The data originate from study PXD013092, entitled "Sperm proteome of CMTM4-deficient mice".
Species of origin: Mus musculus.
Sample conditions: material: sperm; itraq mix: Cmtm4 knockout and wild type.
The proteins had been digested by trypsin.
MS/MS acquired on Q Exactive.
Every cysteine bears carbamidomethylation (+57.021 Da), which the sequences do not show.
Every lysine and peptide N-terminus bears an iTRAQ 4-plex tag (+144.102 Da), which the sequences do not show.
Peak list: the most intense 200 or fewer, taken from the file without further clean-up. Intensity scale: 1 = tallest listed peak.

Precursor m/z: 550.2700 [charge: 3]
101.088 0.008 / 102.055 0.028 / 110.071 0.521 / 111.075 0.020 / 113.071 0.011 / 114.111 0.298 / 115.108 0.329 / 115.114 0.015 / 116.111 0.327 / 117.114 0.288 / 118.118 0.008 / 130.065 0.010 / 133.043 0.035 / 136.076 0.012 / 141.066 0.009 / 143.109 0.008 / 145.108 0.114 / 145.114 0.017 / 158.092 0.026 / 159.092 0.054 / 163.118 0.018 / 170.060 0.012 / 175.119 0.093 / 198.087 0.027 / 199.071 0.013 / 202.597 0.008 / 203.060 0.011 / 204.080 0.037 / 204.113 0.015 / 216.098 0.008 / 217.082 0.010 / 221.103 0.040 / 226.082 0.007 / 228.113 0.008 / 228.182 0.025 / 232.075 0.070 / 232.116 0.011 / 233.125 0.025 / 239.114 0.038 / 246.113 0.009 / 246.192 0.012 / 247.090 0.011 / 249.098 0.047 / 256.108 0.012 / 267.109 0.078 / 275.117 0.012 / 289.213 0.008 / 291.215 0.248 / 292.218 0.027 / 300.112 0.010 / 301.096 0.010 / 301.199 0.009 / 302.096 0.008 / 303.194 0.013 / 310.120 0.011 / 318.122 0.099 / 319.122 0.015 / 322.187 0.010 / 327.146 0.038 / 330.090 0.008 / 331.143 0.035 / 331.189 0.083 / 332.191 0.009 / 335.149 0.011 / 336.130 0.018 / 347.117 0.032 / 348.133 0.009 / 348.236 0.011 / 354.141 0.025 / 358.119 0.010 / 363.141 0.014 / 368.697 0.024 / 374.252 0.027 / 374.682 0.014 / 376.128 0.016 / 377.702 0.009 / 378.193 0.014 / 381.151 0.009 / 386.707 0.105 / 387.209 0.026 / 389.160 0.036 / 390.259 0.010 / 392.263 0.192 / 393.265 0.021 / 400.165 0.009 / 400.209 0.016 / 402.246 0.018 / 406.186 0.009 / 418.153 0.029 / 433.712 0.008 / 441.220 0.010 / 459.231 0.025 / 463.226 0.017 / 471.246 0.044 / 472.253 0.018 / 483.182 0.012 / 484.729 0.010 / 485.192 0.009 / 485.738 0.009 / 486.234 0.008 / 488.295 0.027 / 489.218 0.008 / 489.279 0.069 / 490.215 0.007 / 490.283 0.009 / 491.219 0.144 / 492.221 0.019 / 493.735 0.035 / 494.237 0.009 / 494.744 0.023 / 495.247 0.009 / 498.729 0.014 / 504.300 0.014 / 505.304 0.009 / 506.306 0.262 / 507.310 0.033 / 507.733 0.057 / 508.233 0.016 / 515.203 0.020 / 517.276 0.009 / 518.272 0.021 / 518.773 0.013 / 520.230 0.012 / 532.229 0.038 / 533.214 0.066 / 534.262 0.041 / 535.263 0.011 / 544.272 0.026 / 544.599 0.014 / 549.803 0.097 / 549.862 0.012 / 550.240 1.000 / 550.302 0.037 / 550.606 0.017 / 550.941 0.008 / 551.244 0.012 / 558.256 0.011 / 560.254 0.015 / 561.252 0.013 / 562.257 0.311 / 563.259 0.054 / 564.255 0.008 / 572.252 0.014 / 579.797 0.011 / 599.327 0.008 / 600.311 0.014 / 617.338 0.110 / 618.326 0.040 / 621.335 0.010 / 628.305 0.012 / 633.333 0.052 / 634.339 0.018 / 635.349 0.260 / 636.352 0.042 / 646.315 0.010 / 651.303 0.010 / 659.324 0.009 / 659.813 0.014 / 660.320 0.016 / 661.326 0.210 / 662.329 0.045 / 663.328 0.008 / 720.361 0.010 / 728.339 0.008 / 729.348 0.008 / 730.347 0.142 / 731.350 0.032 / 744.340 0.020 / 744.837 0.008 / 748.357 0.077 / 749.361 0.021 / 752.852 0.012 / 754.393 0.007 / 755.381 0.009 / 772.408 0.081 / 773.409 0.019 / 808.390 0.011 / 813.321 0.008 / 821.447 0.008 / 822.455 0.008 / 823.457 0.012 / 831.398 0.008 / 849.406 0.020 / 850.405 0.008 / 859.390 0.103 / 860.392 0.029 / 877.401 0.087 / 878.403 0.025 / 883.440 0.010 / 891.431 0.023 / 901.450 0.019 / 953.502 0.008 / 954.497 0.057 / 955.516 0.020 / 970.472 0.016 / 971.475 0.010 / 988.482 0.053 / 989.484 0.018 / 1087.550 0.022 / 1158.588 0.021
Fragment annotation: 291.215 y1+ | 392.263 y2+ | 506.306 y3+ | 635.349 y4+ | 772.408 y5+ | 386.707 y5++ | 901.450 y6+ | 988.482 y7+ | 1087.550 y8+ | 1158.588 y9+ | 579.797 y9++ | 659.813 y10++ | 331.189 b1+ | 491.219 b2+ | 562.257 b3+ | 661.326 b4+ | 748.357 b5+ | 877.401 b6+ | 507.733 b7++ | 572.252 b8++ | 374.252 y2-H2O+ | 488.295 y3-H2O+ | 489.279 y3-NH3+ | 617.338 y4-H2O+ | 618.326 y4-NH3+ | 754.393 y5-H2O+ | 755.381 y5-NH3+ | 377.702 y5-H2O++ | 378.193 y5-NH3++ | 883.440 y6-H2O+ | 970.472 y7-H2O+ | 651.303 y10-NH3++ | 730.347 b5-H2O+ | 859.390 b6-H2O+ | 498.729 b7-H2O++ | 303.194 a1+ | 463.226 a2+ | 534.262 a3+ | 633.333 a4+ | 720.361 a5+ | 849.406 a6+ | 544.599 precursor-NH3+++ | 198.087 internal-NT-H2O | 199.071 internal-SE-H2O | 204.080 internal-CA-CO | 216.098 internal-NT | 217.082 internal-SE | 232.075 internal-CA | 239.114 internal-EH-CO | 249.098 internal-EH-H2O | 267.109 internal-EH | 331.143 internal-CAV | 336.130 internal-SEH-H2O | 354.141 internal-SEH | 363.141 internal-HEN-H2O | 381.151 internal-HEN | 483.182 internal-SEHE | 102.055 immonium E | 110.071 immonium H | 133.043 immonium C(cam) | 159.092 immonium W | 145.108 cleaved tag | 114.111 reporter | 115.108 reporter | 115.114 reporter | 116.111 reporter | 117.114 reporter | 111.075 immonium H 13C | 118.118 reporter 13C | 292.218 y1+ 13C | 332.191 b1+ 13C | 387.209 y5++ 13C | 393.265 y2+ 13C | 490.283 y3-NH3+ 13C | 492.221 b2+ 13C | 507.310 y3+ 13C | 508.233 b7++ 13C | 535.263 a3+ 13C | 563.259 b3+ 13C | 634.339 a4+ 13C | 636.352 y4+ 13C | 660.320 y10++ 13C | 662.329 b4+ 13C | 663.328 b4+ 13C2 | 731.350 b5-H2O+ 13C | 749.361 b5+ 13C | 773.409 y5+ 13C | 850.405 a6+ 13C | 860.392 b6-H2O+ 13C | 878.403 b6+ 13C | 971.475 y7-H2O+ 13C | 989.484 y7+ 13C
Match: WCAVSEHENTK (prob. 99%)
Modifications: only the fixed ones | Elemental formula: C65[13C]6H109N19[15N]2O22S | Monoisotopic mass: 1647.7919 Da | Share of listed intensity explained: 68% | Bond coverage: 10 of 10 | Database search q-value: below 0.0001